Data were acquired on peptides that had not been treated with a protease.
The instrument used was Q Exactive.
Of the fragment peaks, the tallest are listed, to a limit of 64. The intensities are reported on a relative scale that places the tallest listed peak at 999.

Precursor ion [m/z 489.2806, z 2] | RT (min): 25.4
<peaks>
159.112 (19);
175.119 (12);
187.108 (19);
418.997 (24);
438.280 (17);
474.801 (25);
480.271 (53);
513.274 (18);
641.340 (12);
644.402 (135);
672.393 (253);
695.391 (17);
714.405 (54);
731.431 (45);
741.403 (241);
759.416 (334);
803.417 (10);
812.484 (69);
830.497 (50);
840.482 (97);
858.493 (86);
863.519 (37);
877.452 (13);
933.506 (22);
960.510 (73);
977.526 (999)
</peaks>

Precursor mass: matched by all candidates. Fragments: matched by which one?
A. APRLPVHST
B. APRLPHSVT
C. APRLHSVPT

APRLPHSVT, labeled B. The matched b and y ions number 2 for A, 4 for B and 2 for C.

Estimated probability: 98%
What each peak is:
759.416,b7
672.393,b6
741.403,b7-H2O
644.402,a6
840.482,b8-H2O
858.493,b8
480.271,precursor-H2O++
830.497,a8
731.431,a7
438.280,b4